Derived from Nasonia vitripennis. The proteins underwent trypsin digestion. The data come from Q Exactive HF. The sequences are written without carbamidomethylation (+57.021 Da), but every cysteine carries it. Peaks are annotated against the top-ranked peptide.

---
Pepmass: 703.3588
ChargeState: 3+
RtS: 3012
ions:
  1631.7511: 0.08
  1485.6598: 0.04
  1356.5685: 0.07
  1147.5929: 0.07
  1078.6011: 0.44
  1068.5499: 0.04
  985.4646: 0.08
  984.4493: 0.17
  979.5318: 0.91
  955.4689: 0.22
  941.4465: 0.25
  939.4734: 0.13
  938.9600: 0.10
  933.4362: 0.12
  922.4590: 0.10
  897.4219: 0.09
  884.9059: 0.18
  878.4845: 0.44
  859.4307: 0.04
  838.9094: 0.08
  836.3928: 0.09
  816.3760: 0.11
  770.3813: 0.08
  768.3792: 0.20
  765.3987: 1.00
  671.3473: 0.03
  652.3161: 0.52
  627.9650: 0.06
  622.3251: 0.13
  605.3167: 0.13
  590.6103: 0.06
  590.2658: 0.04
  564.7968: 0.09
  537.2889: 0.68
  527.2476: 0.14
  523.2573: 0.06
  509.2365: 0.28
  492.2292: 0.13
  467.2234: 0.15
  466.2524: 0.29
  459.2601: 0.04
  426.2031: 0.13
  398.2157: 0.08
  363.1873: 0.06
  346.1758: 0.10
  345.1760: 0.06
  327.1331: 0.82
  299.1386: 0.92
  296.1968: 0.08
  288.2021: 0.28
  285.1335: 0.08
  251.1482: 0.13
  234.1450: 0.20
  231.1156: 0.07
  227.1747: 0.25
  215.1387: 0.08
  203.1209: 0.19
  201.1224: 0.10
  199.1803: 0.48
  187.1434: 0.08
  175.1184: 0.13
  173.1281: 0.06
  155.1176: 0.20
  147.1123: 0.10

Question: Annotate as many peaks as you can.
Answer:
| m/z | ion |
|---|---|
| 147.1123 | y1 +K |
| 234.1450 | y2 +S |
| 363.1873 | y3 +E |
| 492.2292 | y4 +E |
| 605.3167 | y5 +L |
| 768.3792 | y6 +Y |
| 897.4219 | y7 +E |
| 984.4493 | y8 +S |
| 1356.5685 | y11 +EDQ |
| 1631.7511 | y13 +FK |
| 816.3760 | y13++ |
| 884.9059 | y14++ +H |
| 941.4465 | y15++ +L |
| 627.9650 | y15+++ |
| 227.1747 | b2 +II |
| 345.1760 | y3-H2O |
| 979.5318 | b8-NH3 |
| 199.1803 | a2 |
| 398.2157 | internal LHF |

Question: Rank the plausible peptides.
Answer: IILHFKEDQSEYLEESK
Certainty: very strong, 99%
Also possible: none
Looks chimeric with: YYVTIIDAPGHR [z=2] - y1 175.1184, b2 327.1331, b3 426.2031, y4 466.2524, b4 527.2476, y5 537.2889, y6 652.3161, y7 765.3987, y8 878.4845, y10 1078.6011